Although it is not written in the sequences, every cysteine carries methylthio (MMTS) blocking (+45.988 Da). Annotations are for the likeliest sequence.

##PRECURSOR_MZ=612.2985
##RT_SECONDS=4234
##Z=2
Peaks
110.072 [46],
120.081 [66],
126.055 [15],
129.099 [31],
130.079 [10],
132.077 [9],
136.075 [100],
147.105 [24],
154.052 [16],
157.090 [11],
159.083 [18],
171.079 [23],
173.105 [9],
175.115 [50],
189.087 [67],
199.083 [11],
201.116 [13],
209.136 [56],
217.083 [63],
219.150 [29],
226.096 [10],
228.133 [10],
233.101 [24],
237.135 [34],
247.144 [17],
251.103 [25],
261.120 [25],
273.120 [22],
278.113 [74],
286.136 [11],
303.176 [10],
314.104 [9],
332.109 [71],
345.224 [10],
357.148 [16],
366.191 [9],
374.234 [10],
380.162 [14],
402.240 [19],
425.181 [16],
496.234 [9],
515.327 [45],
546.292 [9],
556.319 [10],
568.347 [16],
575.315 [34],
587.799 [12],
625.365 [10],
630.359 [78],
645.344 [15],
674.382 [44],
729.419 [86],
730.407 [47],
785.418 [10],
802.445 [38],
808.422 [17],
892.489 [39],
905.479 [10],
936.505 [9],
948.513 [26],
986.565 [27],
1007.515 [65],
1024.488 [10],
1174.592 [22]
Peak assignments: y2 at 303.176; y3 at 402.240; y4 at 515.327; y5 at 630.359; y6 at 729.419; y7 at 892.489; y8 at 1007.515; b2 at 217.083; b3 at 332.109; b3-H2O at 314.104; a2 at 189.087; immonium Y at 136.075
Rank 1: SEDYVDIVQR 99%
Elemental formula: C52H82N14O20
Intensity explained: 36%
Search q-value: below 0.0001

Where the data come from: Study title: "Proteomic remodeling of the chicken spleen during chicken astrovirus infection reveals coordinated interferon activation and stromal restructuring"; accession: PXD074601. The sample is from Gallus gallus. Conditions of this sample: strain: specific-pathogen-free White Leghorn; material: spleen; time: 4 days post-infection. Digestion of the proteins employed trypsin. Data acquired on Q Exactive.